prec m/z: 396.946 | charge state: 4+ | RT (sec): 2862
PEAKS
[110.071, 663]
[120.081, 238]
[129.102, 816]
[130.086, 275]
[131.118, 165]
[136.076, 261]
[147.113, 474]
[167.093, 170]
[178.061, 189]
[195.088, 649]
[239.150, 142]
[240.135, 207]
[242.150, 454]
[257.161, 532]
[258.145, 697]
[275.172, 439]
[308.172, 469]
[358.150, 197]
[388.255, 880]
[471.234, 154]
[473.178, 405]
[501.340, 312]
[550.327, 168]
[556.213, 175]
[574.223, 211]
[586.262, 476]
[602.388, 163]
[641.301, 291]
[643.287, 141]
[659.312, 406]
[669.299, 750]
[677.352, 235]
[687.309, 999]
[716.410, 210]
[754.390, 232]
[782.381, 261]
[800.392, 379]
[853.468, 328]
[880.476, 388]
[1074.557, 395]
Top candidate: TSDAEEVHATLHFK [about even, 60%] / none of these [about even, 40%]
Precursor neutral mass: 1583.755 Da
Annotation:
ion	m/z
imm(H)	110.07
imm(F)	120.08
y1-H2O	129.10
y1-NH3	130.09
y1	147.11
y6	716.41
y7	853.47

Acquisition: The protein sample was treated with trypsin for digestion. Instrument used: Orbitrap Exploris 480.